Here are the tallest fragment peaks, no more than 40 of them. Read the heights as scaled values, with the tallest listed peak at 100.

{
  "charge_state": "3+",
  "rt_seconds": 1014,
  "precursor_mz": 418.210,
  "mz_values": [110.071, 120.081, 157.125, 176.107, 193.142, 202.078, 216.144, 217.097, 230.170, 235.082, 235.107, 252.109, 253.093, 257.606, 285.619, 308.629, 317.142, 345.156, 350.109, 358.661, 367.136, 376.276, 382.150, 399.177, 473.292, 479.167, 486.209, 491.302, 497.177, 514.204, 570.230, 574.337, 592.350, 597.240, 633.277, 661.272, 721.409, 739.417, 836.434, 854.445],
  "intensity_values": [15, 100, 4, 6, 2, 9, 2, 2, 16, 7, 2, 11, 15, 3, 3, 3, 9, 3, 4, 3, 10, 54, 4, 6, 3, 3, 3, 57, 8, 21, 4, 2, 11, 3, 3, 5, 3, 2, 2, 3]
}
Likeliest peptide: FNHDFTDK(+229.16)
Probability: 99%
Modified residues: a TMT 6/10/11-plex tag on K8
Molecular formula: C54[13C]4H82N13[15N]O17
Monoisotopic mass: 1251.6087 Da
Intensity explained: 84%
Bonds covered: 5 of 7
From protein: SusC/RagA family TonB-linked outer membrane protein (AOB46_06790, A0A0N0IX52)
Residues: 324-331
Order taken from the database: F1-H3
Labelled peaks: y(1) +K(+229.16) 376.276, y(2) +D 491.302, y(3) +T 592.350, y(4) +F 739.417, y(5) +D 854.445, b(3) +FNH 399.177, b(4) +D 514.204, b(4)^2+ 257.606, b(5) +F 661.272, y(2)-H2O 473.292, y(3)-H2O 574.337, y(4)-H2O 721.409, y(5)-H2O 836.434, b(3)-NH3 382.150, b(4)-NH3 497.177, a(4) 486.209, a(5) 633.277, int(NH) 252.109, int(HD) 253.093, int(NHD) 367.136, imm H 110.071, imm F 120.081, intact tag 230.170

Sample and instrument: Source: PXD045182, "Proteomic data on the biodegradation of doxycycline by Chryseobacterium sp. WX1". The sample was obtained from Chryseobacterium sp. P567. Sample details: strain: WX1; material: cells; time: 24 h; medium: doxycycline degradation medium. Proteolysis was carried out with trypsin. The peptide ions were fragmented by HCD; the mass spectrometer was Orbitrap Exploris 480.